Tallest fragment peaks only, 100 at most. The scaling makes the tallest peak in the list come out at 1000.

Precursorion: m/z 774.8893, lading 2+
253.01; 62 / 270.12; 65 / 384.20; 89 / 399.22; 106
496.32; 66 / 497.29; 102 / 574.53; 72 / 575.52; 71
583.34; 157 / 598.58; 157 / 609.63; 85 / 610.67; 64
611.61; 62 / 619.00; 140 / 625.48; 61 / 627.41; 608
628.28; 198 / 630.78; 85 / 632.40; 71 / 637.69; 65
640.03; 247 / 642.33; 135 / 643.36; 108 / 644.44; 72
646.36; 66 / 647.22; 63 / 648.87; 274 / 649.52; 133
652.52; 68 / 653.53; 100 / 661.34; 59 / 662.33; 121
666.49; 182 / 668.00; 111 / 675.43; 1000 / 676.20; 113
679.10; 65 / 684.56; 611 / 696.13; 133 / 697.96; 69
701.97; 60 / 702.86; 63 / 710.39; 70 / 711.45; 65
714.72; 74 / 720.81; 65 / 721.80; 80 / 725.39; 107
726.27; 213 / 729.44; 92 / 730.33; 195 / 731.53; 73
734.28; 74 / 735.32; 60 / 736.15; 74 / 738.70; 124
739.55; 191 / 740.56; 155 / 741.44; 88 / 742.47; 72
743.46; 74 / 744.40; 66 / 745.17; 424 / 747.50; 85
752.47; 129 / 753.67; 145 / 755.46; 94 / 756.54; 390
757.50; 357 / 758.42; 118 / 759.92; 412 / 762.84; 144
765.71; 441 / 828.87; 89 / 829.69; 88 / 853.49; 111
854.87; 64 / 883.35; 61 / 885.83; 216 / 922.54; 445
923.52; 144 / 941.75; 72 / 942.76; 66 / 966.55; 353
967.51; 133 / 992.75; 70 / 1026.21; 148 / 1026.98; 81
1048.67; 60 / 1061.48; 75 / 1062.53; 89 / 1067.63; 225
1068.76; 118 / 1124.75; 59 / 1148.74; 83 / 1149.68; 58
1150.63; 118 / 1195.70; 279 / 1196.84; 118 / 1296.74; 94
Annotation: y6 at 583.34 | y9 at 922.54 | y11 at 1150.63 | b2 at 270.12 | b3 at 399.22 | b4 at 496.32 | b5 at 627.41 | b7 at 853.49 | b8 at 966.55 | b9 at 1067.63 | b10 at 1124.75 | b11 at 1195.70 | b11++ at 598.58 | b12 at 1296.74 | b13++ at 684.56 | parent-H2O++ at 765.71 | b5 iso1 at 628.28 | y9 iso1 at 923.52 | b8 iso1 at 967.51 | b9 iso1 at 1068.76 | b11 iso1 at 1196.84
First choice: LREPMPELTGATAY
Assignment confidence: 0.99
PTMs: none; Precursor mass error: -0.9 ppm; Share of listed intensity explained: 32%; Cleavages seen: 11 of 13; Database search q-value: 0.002; Peptide ends: one end was not made by the enzyme; Order taken from the database: L1-R2, P6-E7

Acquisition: The sample analysed here came from Thermaerobacillus caldiproteolyticus. Recorded for this sample: strain: 1A02591; material: culture supernatant (secretome); medium: casein medium (0.3% casein, 0.2% yeast extract, artificial seawater, pH 7.5); time: 12 h growth at 55°C; extract: TCA/acetone precipitated proteins, trypsin digest; genome: JAEILW000000000. The enzyme used for digestion was trypsin. The measurements used LTQ Orbitrap Elite as the mass spectrometer and CID for fragmentation. The fragment scans are low resolution (about ±0.5 m/z).